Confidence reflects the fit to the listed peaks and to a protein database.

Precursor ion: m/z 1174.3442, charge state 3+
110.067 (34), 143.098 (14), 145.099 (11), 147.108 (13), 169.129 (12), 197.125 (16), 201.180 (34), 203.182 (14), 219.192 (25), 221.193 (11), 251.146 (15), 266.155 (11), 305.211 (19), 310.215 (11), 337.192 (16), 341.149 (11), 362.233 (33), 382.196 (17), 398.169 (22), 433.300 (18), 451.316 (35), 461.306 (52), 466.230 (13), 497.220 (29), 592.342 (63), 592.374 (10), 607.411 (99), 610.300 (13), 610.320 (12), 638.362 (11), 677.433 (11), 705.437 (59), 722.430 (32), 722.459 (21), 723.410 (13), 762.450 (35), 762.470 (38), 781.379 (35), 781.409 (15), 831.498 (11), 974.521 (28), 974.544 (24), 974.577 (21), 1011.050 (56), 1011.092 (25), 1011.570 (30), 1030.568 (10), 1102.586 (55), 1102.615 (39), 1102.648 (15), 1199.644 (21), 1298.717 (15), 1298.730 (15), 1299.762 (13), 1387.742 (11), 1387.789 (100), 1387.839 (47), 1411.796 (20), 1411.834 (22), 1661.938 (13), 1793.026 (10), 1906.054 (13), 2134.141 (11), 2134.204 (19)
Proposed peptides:
* [+304.2054]-GVMLGPDQPVILHMLDIPPAAESLN[+0.9840]GVK[+304.2054] 99%
Formula: C144[13C]14H262N38[15N]2O45S2
Precursor error: +23.1 ppm
Intensity explained: 55%
Protein match: Malate dehydrogenase (Ahy_A09g043415, A0A445BI82)
Organism: Arachis hypogaea
Precursor neutral mass: 3520.011 Da
Ion assignments:
y1+	451.32
y3+	607.41
y4+	722.43
y11+	1387.79
b1+	362.23
b2+	461.31
b3+	592.34
b4+	705.44
b5+	762.45
b7+	974.52
b8+	1102.59
b9+	1199.64
b10+	1298.72
b11+	1411.80
b13+	1661.94
b15+	1906.05
b16++	1011.05
b17+	2134.14
a2+	433.30
a4+	677.43
internal-PVI	310.22
internal-PDQ	341.15
internal-GPDQ	398.17
internal-PPAAE	466.23
internal-HMLD	497.22
whole tag	305.21

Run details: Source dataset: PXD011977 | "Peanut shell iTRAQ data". Species sampled: Arachis hypogaea. Experimental condition: run type: fraction series; material: shell; extract: high-pH reversed-phase peptide fraction; itraq channels: mixed treatment conditions. Proteolytic enzyme: trypsin. The peptides were measured on TripleTOF 5600.